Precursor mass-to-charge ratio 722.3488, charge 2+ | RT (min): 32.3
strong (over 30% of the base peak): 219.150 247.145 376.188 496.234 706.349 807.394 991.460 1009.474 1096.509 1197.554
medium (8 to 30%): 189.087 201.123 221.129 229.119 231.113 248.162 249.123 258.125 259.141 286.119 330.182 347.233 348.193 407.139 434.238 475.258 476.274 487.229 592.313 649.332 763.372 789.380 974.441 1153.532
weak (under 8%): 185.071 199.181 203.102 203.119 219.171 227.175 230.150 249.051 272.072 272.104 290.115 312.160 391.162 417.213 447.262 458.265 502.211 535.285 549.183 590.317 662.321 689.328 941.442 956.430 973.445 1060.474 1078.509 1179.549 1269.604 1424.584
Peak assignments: int TS = 189.087, a2 = 219.150, int FT-CO = 221.129, int FT-H2O = 231.113, b2 = 247.145, int FT = 249.123, y2-NH3 = 259.141, int SW[+15.9949]-H2O = 272.104, int SW[+15.9949] = 290.115, b3-H2O = 330.182, b3 = 348.193, int TSW[+15.9949] = 391.162, b4-H2O = 417.213, y4 = 434.238, y10-H2O^2 = 496.234, y5 = 535.285, y6 = 592.313, y7 = 649.332, y8-NH3 = 689.328, y8 = 706.349, y9-H2O = 789.380, y9 = 807.394, y10-H2O = 991.460, y10 = 1009.474, y11 = 1096.509, y12-H2O = 1179.549, y12 = 1197.554
Proposed peptide: VFTSW[+15.9949]TGGGTSATR (fairly confident, 90%)
Molecular formula: C62H94N18O22
Explained intensity: 69%
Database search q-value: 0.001
Source protein: Lysyl endopeptidase (Q7M135)
Location: 230-243
Protein's organism: Lysobacter enzymogenes
Residues the ladder does not order: V1-F2, S11-R14

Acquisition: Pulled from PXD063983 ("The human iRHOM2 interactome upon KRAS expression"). Sample source (organism): Homo sapiens. Conditions of this sample: material: cells (anti-HA immunoprecipitate); genotype: HA-iRhom2 wild type; treatment: GFP control; medium: DMEM high glucose with 10% FBS; extract: anti-HA pull-down, on-bead tryptic digest. The protease here was trypsin. Instrument: Q Exactive (fragmentation by HCD).